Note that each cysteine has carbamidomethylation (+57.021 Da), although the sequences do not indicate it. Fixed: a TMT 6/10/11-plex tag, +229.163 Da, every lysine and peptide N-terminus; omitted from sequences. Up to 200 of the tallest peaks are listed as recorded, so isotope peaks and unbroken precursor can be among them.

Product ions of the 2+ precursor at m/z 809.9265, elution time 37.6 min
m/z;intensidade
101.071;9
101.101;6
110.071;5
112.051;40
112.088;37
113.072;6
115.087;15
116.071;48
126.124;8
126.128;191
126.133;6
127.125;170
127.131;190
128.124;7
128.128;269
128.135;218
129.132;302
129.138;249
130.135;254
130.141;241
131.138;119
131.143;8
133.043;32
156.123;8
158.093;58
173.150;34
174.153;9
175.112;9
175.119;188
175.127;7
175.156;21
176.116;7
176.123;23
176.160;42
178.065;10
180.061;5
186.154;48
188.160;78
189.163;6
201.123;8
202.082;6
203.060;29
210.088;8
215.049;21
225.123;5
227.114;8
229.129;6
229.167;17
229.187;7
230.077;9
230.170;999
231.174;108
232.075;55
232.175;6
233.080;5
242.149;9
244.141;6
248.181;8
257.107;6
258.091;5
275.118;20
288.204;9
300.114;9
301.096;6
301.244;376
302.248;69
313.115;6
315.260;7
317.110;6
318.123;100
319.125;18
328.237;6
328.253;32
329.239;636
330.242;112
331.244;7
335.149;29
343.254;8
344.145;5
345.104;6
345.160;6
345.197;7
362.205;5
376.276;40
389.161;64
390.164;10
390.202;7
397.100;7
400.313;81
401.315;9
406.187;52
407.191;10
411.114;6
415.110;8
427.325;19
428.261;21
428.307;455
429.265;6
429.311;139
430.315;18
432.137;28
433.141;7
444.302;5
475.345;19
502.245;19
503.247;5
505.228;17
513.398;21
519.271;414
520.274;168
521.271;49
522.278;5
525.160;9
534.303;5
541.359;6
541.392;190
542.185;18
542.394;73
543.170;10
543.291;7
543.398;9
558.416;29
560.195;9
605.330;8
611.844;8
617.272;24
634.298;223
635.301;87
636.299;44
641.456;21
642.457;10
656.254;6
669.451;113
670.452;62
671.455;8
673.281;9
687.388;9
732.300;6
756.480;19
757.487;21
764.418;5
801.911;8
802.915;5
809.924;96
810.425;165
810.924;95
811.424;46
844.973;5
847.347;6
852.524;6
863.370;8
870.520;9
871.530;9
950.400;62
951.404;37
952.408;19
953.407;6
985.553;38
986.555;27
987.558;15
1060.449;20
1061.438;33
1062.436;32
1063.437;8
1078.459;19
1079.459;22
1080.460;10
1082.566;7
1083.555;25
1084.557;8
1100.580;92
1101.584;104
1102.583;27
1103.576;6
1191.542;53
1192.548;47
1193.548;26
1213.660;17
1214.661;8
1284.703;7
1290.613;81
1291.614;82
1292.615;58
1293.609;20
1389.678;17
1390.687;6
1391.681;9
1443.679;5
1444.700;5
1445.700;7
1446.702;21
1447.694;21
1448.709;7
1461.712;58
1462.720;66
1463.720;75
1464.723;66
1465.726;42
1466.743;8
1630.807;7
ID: VVIQSNDDIACR (almost certain)
Modified residues: only the fixed ones
Intensity explained: 86%
Bond coverage: 11 of 11
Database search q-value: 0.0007
Source protein: Ubiquitin carboxyl-terminal hydrolase 9X (Usp9x, P70398)
Protein positions: 777-788
Protein's organism: Mus musculus
Ion assignments:
| m/z | ion |
|---|---|
| 175.12 | y_1 |
| 335.15 | y_2 |
| 406.19 | y_3 |
| 519.27 | y_4 |
| 634.30 | y_5 |
| 863.37 | y_7 |
| 950.40 | y_8 |
| 1078.46 | y_9 |
| 1191.54 | y_10 |
| 1290.61 | y_11 |
| 329.24 | b_1 |
| 428.31 | b_2 |
| 541.39 | b_3 |
| 669.45 | b_4 |
| 756.48 | b_5 |
| 870.52 | b_6 |
| 985.55 | b_7 |
| 1100.58 | b_8 |
| 1213.66 | b_9 |
| 1284.70 | b_10 |
| 158.09 | y_1-NH3 |
| 318.12 | y_2-NH3 |
| 389.16 | y_3-NH3 |
| 502.25 | y_4-NH3 |
| 617.27 | y_5-NH3 |
| 732.30 | y_6-NH3 |
| 1060.45 | y_9-H2O |
| 1061.44 | y_9-NH3 |
| 1082.57 | b_8-H2O |
| 1083.56 | b_8-NH3 |
| 301.24 | a_1 |
| 400.31 | a_2 |
| 513.40 | a_3 |
| 641.46 | a_4 |
| 809.92 | prec²⁺ |
| 202.08 | int. SN |
| 230.08 | int. ND |
| 232.08 | int. AC |
| 242.15 | int. IQ |
| 317.11 | int. SND |
| 344.15 | int. DDI |
| 345.10 | int. NDD |
| 345.16 | int. IAC |
| 432.14 | int. SNDD |
| 101.07 | immonium Q |
| 112.09 | immonium R-NH3 |
| 133.04 | immonium C(cam) |
| 230.17 | intact tag |
| 126.12 | tag reporter |
| 126.13 | tag reporter |
| 126.13 | tag reporter |
| 127.13 | tag reporter |
| 127.13 | tag reporter |
| 128.12 | tag reporter |
| 128.13 | tag reporter |
| 128.14 | tag reporter |
| 129.13 | tag reporter |
| 129.14 | tag reporter |
| 130.14 | tag reporter |
| 130.14 | tag reporter |
| 131.14 | tag reporter |
| 131.14 | tag reporter |
| 231.17 | intact tag+i |
| 232.18 | intact tag+2i |
| 233.08 | int. AC+i |
| 302.25 | a_1+i |
| 319.13 | y_2-NH3+i |
| 330.24 | b_1+i |
| 331.24 | b_1+2i |
| 390.16 | y_3-NH3+i |
| 401.32 | a_2+i |
| 407.19 | y_3+i |
| 429.31 | b_2+i |
| 430.32 | b_2+2i |
| 433.14 | int. SNDD+i |
| 503.25 | y_4-NH3+i |
| 520.27 | y_4+i |
| 542.39 | b_3+i |
| 543.40 | b_3+2i |
| 635.30 | y_5+i |
| 636.30 | y_5+2i |
| 642.46 | a_4+i |
| 670.45 | b_4+i |
| 671.46 | b_4+2i |
| 810.43 | prec²⁺+i |
| 810.92 | prec²⁺+2i |
| 811.42 | prec²⁺+3i |
| 871.53 | b_6+i |
| 951.40 | y_8+i |
| 952.41 | y_8+2i |
| 953.41 | y_8+3i |
| 986.56 | b_7+i |
| 987.56 | b_7+2i |
| 1062.44 | y_9-NH3+i |
| 1063.44 | y_9-NH3+2i |
| 1079.46 | y_9+i |
| 1080.46 | y_9+2i |
| 1084.56 | b_8-NH3+i |
| 1101.58 | b_8+i |
| 1102.58 | b_8+2i |
| 1192.55 | y_10+i |
| 1193.55 | y_10+2i |
| 1214.66 | b_9+i |
| 1291.61 | y_11+i |
| 1292.62 | y_11+2i |
| 1293.61 | y_11+3i |

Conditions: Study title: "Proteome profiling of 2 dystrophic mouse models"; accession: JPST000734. Species of origin: Mus musculus. Recorded for this sample: strain: C57BL/6 background; material: tibialis anterior muscle; health: mixed: healthy and Duchenne muscular dystrophy models; time: 16 weeks of age; multiplexed genotypes: wild type, mdx, mdx52 (3 mice each); fraction: IEF fraction 28. Digest: trypsin. Acquisition details: instrument Q Exactive, fragmentation HCD.